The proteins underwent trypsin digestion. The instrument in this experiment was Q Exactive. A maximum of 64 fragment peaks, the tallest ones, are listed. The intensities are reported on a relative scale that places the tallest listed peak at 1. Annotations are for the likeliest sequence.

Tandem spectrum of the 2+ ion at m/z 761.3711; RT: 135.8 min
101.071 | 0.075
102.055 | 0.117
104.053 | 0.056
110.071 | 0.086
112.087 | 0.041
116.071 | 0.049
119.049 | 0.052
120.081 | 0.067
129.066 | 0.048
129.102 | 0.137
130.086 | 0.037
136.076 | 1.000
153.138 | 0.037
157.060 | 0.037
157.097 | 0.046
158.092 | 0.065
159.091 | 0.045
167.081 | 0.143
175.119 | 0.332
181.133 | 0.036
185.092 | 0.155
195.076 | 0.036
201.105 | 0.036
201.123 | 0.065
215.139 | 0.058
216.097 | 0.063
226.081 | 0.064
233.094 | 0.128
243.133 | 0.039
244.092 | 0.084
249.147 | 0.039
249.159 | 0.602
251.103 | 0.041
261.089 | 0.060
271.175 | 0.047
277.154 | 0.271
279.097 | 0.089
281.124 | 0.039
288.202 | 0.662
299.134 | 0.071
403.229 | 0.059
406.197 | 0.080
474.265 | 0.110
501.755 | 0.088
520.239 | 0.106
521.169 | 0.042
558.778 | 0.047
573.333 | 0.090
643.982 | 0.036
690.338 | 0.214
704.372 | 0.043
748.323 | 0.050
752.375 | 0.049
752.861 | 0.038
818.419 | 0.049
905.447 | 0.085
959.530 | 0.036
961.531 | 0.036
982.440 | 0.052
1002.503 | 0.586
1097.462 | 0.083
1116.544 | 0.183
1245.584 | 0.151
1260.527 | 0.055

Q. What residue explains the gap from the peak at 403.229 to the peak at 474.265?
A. The match is alanine (A): gap 71.036, residue mass 71.037.

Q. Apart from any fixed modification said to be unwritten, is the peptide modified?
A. Nope.

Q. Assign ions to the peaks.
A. 175.119 = y_1; 288.202 = y_2; 403.229 = y_3; 474.265 = y_4; 573.333 = y_5; 704.372 = y_6; 818.419 = y_7; 905.447 = y_8; 1002.503 = y_9; 501.755 = y_9++; 1116.544 = y_10; 558.778 = y_10++; 1245.584 = y_11; 277.154 = b_2; 406.197 = b_3; 520.239 = b_4; 158.092 = y_1-NH3; 271.175 = y_2-NH3; 249.159 = a_2; 752.861 = parent-NH3++; 157.097 = int. PS-CO; 167.081 = int. PS-H2O; 185.092 = int. PS; 215.139 = int. LE-CO; 216.097 = int. EN-CO; 226.081 = int. EN-H2O; 243.133 = int. LE; 244.092 = int. EN; 281.124 = int. NPS-H2O; 299.134 = int. NPS; 102.055 = immonium E; 104.053 = immonium M; 112.087 = immonium R-NH3; 136.076 = immonium Y

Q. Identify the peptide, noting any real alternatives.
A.
1) YLENPSNMVADLR - 99%

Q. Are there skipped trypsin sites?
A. The peptide contains none.

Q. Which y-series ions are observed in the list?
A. y1, y2, y3, y4, y5, y6, y7, y8, y9, y10 and y11.

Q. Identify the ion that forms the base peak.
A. Ion: immonium Y. m/z: 136.076. Corresponds to the immonium ion of tyrosine.